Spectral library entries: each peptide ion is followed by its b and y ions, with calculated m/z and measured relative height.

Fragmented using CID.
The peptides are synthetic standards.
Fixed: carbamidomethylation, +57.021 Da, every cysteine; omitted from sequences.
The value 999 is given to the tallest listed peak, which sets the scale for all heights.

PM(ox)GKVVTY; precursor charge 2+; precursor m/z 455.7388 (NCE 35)
> 182.08 608 y1,
> 245.10 246 b2,
> 265.14 145 b5 2+,
> 283.13 999 y2,
> 302.12 87 b3,
> 314.68 159 b6 2+,
> 333.69 101 y6 2+,
> 365.20 594 b7 2+,
> 382.20 87 y3,
> 407.21 43 y7 2+,
> 430.21 188 b4,
> 529.28 145 b5,
> 609.36 29 y5,
> 628.35 869 b6,
> 666.38 724 y6,
> 729.40 434 b7,
> 813.42 261 y7

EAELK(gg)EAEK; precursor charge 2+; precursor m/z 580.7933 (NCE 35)
> 201.09 410 b2,
> 276.16 160 y2,
> 330.13 80 b3,
> 343.18 40 b5 2+,
> 347.19 789 y3,
> 359.69 210 y5 2+,
> 407.70 140 b6 2+,
> 416.23 100 y6 2+,
> 443.21 80 b4,
> 476.24 979 y4,
> 480.75 180 y7 2+,
> 507.74 100 b8 2+,
> 516.27 140 y8 2+,
> 685.35 150 b5,
> 718.37 559 y5,
> 814.39 739 b6,
> 831.46 10 y6,
> 885.43 460 b7,
> 960.50 20 y7,
> 1014.47 999 b8,
> 1031.54 40 y8

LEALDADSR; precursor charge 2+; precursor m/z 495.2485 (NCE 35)
> 175.12 50 y1,
> 243.13 509 b2,
> 262.15 170 y2,
> 314.17 230 b3,
> 338.67 10 y6 2+,
> 374.19 50 y7 2+,
> 377.18 80 y3,
> 427.26 130 b4,
> 438.71 90 y8 2+,
> 448.22 160 y4,
> 542.28 100 b5,
> 563.24 380 y5,
> 613.32 60 b6,
> 676.33 260 y6,
> 728.35 140 b7,
> 747.36 999 y7,
> 815.38 20 b8,
> 876.41 30 y8

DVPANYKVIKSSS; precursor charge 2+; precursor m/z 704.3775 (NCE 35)
> 408.21 40 y4,
> 513.28 10 y9 2+,
> 521.29 20 y5,
> 597.33 999 y11 2+,
> 608.34 30 b11 2+,
> 620.36 20 y6,
> 646.86 180 y12 2+,
> 651.86 30 b12 2+,
> 660.30 20 b6,
> 748.46 30 y7,
> 887.46 20 b8,
> 911.52 20 y8,
> 1000.55 60 b9,
> 1025.56 20 y9,
> 1096.60 10 y10,
> 1128.64 20 b10,
> 1193.65 50 y11

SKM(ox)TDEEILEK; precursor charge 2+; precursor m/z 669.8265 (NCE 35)
> 216.13 186 b2,
> 276.16 174 y2,
> 354.65 23 b6 2+,
> 363.17 105 b3,
> 380.71 12 y6 2+,
> 389.24 372 y3,
> 419.17 23 b7 2+,
> 464.22 58 b4,
> 475.71 46 b8 2+,
> 488.75 12 y8 2+,
> 502.32 523 y4,
> 532.25 325 b9 2+,
> 562.26 151 y9 2+,
> 579.24 569 b5,
> 596.77 128 b10 2+,
> 626.31 128 y10 2+,
> 631.37 279 y5,
> 708.29 105 b6,
> 760.41 837 y6,
> 837.33 279 b7,
> 875.44 314 y7,
> 950.41 523 b8,
> 976.48 837 y8,
> 1063.50 569 b9,
> 1123.52 999 y9,
> 1192.54 569 b10

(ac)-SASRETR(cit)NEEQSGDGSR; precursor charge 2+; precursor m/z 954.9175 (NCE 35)
> 319.17 999 y3,
> 434.20 40 y4,
> 444.22 70 b4,
> 491.22 20 y5,
> 537.74 20 b9 2+,
> 573.26 160 b5,
> 578.25 70 y6,
> 602.27 10 b10 2+,
> 674.31 60 b6,
> 706.31 310 y7,
> 709.81 20 b12 2+,
> 795.83 20 b14 2+,
> 831.40 20 b7,
> 835.35 330 y8,
> 854.88 40 y15 2+,
> 890.40 70 y16 2+,
> 945.44 280 b8,
> 964.40 280 y9,
> 1074.48 160 b9,
> 1078.44 679 y10,
> 1203.52 130 b10,
> 1235.52 30 y11,
> 1331.58 40 b11,
> 1336.57 80 y12,
> 1418.61 70 b12,
> 1465.61 30 y13,
> 1475.64 10 b13,
> 1590.66 979 b14,
> 1647.68 10 b15,
> 1734.72 30 b16

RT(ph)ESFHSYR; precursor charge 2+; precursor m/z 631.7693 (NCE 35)
> 338.12 759 b2,
> 351.14 170 b5 2+,
> 355.17 60 y5 2+,
> 398.69 110 y6 2+,
> 425.21 420 y3,
> 463.18 60 b7 2+,
> 467.16 130 b3,
> 544.71 310 b8 2+,
> 553.72 500 y8 2+,
> 554.20 250 b4,
> 562.27 999 y4,
> 701.27 60 b5,
> 709.34 350 y5,
> 796.37 549 y6,
> 838.32 380 b6,
> 925.36 549 b7,
> 1088.42 170 b8,
> 1106.43 120 y8

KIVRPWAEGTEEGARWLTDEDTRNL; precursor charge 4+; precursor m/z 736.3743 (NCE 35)
> 327.53 30 b8 3+,
> 346.53 10 b9 3+,
> 374.19 20 y6 2+,
> 390.75 40 b6 2+,
> 402.25 20 y3,
> 426.27 30 b7 2+,
> 473.57 10 y11 3+,
> 482.22 60 y8 2+,
> 490.79 60 b8 2+,
> 497.36 30 b4,
> 503.29 310 y4,
> 519.30 20 b9 2+,
> 538.76 20 y9 2+,
> 559.27 20 y14 3+,
> 560.97 40 b15 3+,
> 569.82 70 b10 2+,
> 594.41 20 b5,
> 602.29 20 y15 3+,
> 618.32 90 y5,
> 622.99 60 b16 3+,
> 631.80 20 y10 2+,
> 634.34 170 b11 2+,
> 654.98 60 y17 3+,
> 660.69 50 b17 3+,
> 694.37 40 b18 3+,
> 697.99 50 y18 3+,
> 698.86 160 b12 2+,
> 709.85 30 y11 2+,
> 721.67 60 y19 3+,
> 727.38 480 b13 2+,
> 745.37 70 y12 2+,
> 747.36 110 y6,
> 762.89 10 b14 2+,
> 773.88 270 y13 2+,
> 775.73 40 b20 3+,
> 780.49 20 b6,
> 783.70 10 y20 3+,
> 814.07 190 b21 3+,
> 816.05 30 y21 3+,
> 838.41 270 y14 2+,
> 840.94 110 b15 2+,
> 847.75 10 b22 3+,
> 851.53 220 b7,
> 862.39 90 y7,
> 868.08 80 y22 3+,
> 899.78 30 b23 3+,
> 901.10 569 y23 3+,
> 902.93 180 y15 2+,
> 933.98 70 b16 2+,
> 937.80 30 b24 3+,
> 938.80 999 y24 3+,
> 953.45 40 y16 2+,
> 963.44 130 y8,
> 980.57 120 b8,
> 981.96 300 y17 2+,
> 990.53 120 b17 2+,
> 1037.59 240 b9,
> 1041.05 30 b18 2+,
> 1046.48 40 y18 2+,
> 1082.00 320 y19 2+,
> 1098.56 10 b19 2+,
> 1223.57 20 y21 2+,
> 1267.68 90 b11

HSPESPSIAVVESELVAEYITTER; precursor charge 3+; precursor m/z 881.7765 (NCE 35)
> 304.16 50 y2,
> 361.66 10 b7 2+,
> 405.21 330 y3,
> 451.19 20 b4,
> 453.72 20 b9 2+,
> 456.23 10 y7 2+,
> 491.75 10 y8 2+,
> 503.25 20 b10 2+,
> 506.26 579 y4,
> 538.23 10 b5,
> 552.79 20 b11 2+,
> 597.82 10 y10 2+,
> 617.31 20 b12 2+,
> 619.34 250 y5,
> 635.28 10 b6,
> 660.83 20 b13 2+,
> 722.31 30 b7,
> 725.35 90 b14 2+,
> 770.38 20 y13 2+,
> 781.89 110 b15 2+,
> 782.40 549 y6,
> 819.91 20 y14 2+,
> 831.42 509 b16 2+,
> 835.39 50 b8,
> 866.94 280 b17 2+,
> 904.97 20 y16 2+,
> 906.43 40 b9,
> 911.45 410 y7,
> 931.46 400 b18 2+,
> 961.51 20 y17 2+,
> 982.48 420 y8,
> 1005.03 100 y18 2+,
> 1005.50 70 b10,
> 1012.99 470 b19 2+,
> 1053.55 20 y19 2+,
> 1069.54 999 b20 2+,
> 1081.55 150 y9,
> 1097.07 20 y20 2+,
> 1104.57 40 b11,
> 1120.06 919 b21 2+,
> 1161.59 110 y21 2+,
> 1170.58 120 b22 2+,
> 1194.64 80 y10,
> 1210.12 30 y22 2+,
> 1233.61 30 b12,
> 1235.11 170 b23 2+,
> 1323.68 20 y11,
> 1661.84 20 b16

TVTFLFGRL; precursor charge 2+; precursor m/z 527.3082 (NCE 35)
> 201.12 215 b2,
> 288.20 64 y2,
> 302.17 86 b3,
> 303.19 21 y5 2+,
> 345.22 322 y3,
> 427.25 279 y7 2+,
> 449.24 172 b4,
> 461.76 956 b8 2+,
> 476.78 32 y8 2+,
> 492.29 559 y4,
> 562.32 161 b5,
> 605.38 236 y5,
> 709.39 150 b6,
> 752.45 215 y6,
> 766.41 54 b7,
> 853.49 999 y7,
> 922.51 215 b8

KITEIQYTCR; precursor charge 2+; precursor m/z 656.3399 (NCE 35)
> 242.19 50 b2,
> 335.15 30 y2,
> 343.23 20 b3,
> 436.20 150 y3,
> 472.28 60 b4,
> 535.75 40 y8 2+,
> 585.36 140 b5,
> 592.29 30 y9 2+,
> 599.26 270 y4,
> 713.42 70 b6,
> 727.32 509 y5,
> 840.40 370 y6,
> 876.48 70 b7,
> 969.45 220 y7,
> 977.53 40 b8,
> 1070.49 999 y8,
> 1137.56 30 b9,
> 1183.58 360 y9